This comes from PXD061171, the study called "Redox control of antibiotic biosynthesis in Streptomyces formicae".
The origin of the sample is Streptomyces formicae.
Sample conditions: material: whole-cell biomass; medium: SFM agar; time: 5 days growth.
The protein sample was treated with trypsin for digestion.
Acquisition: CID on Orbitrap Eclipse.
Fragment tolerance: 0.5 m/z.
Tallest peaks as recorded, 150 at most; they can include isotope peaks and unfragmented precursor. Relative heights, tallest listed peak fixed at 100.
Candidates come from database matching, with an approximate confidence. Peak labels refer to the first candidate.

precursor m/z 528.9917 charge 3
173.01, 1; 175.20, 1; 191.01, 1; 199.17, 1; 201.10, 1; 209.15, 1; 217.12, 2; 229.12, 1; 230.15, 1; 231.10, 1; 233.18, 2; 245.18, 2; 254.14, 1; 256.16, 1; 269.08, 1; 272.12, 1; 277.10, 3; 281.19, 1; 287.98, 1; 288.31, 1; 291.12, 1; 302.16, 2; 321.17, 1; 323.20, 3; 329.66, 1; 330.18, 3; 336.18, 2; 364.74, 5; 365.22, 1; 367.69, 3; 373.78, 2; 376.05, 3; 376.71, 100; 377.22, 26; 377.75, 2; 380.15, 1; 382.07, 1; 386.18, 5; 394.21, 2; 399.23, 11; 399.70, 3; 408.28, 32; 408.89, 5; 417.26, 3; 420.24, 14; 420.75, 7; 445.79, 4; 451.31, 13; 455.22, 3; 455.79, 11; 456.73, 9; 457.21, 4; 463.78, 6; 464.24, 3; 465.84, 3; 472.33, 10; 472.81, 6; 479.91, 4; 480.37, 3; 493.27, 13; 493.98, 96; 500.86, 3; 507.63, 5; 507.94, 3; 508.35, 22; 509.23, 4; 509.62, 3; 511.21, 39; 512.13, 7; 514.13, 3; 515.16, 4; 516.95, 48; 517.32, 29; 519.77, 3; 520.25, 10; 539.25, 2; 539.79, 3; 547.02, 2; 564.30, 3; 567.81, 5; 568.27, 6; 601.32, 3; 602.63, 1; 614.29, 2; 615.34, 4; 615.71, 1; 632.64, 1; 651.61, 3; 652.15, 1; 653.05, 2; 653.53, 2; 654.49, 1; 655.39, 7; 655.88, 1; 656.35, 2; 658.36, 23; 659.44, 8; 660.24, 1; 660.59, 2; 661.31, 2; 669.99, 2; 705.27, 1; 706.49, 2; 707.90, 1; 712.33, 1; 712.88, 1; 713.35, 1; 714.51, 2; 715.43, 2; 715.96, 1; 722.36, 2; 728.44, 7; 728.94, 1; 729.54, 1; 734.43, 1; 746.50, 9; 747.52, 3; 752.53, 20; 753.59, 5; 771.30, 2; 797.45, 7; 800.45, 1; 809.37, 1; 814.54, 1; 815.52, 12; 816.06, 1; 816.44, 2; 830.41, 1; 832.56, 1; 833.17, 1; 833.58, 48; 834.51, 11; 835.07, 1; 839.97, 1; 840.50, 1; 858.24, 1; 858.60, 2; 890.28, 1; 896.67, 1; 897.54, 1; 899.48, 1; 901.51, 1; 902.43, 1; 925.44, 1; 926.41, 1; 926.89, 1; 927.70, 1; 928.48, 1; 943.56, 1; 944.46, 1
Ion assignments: y1 +K[+304.2071] 451.31; y2 +G 508.35; y3 +F 655.39; y4 +P 752.53; y4(2+) 376.71; y5(2+) +S 420.24; y6(2+) +S 463.78; y7(2+) +L 520.25; b5 746.50; b5(2+) 373.78; b6 +S 833.58; b6(2+) 417.26; b7(2+) +P 465.84; b9(2+) +FG 567.81; b5-H2O 728.44; b6-H2O 815.52; b6-H2O(2+) 408.28; y2+i 509.23; b5+i 747.52; y4+i 753.59; b6+i 834.51
Call: [+304.2071]-IGALSSPFGK[+304.2071] (0.99)
Calculated mass: 1583.9532 Da; Error: +0.0 ppm; Share of listed intensity explained: 38%; Bond coverage: 7 of 9; Neutral mass: 1583.953 Da